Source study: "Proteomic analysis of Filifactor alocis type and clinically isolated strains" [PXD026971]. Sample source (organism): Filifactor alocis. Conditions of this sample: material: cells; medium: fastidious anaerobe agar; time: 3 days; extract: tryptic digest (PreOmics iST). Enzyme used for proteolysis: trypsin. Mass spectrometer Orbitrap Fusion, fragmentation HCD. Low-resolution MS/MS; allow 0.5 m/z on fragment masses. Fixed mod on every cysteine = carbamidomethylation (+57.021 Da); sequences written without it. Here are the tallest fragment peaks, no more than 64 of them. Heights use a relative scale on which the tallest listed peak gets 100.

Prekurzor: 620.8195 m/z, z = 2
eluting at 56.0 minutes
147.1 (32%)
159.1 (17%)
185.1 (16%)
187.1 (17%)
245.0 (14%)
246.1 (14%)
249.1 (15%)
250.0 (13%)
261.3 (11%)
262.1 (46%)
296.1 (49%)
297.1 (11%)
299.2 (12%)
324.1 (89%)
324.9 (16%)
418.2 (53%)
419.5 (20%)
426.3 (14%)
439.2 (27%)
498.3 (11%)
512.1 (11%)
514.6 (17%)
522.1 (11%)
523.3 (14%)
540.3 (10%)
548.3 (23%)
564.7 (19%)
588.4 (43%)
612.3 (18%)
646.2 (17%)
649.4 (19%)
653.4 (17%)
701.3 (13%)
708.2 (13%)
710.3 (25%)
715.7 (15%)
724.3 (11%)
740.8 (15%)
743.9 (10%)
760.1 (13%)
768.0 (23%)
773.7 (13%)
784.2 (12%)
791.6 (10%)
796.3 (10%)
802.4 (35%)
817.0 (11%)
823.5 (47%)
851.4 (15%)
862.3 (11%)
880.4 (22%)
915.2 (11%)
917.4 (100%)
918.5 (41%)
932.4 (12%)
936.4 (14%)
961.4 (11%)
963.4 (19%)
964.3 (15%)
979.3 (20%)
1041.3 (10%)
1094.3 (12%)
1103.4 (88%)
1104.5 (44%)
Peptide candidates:
1. HWDTIGIGVDK, probability 0.99
PTMs: none | Matched intensity: 60% | Bond coverage: 10 of 10 | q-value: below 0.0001 | Organism: Filifactor alocis | Measured neutral mass: 1239.624 Da | Order not fixed by the main ion series: none
Explained peaks:
m/z 147.1: y1
m/z 262.1: y2
m/z 418.2: y4
m/z 588.4: y6
m/z 701.3: y7
m/z 802.4: y8
m/z 917.4: y9
m/z 1103.4: y10
m/z 324.1: b2
m/z 439.2: b3
m/z 540.3: b4
m/z 653.4: b5
m/z 710.3: b6
m/z 823.5: b7
m/z 880.4: b8
m/z 1094.3: b10
m/z 245.0: y2-NH3
m/z 522.1: b4-H2O
m/z 862.3: b8-H2O
m/z 961.4: b9-H2O
m/z 296.1: a2
m/z 159.1: immonium W
m/z 918.5: y9 13C
m/z 1104.5: y10 13C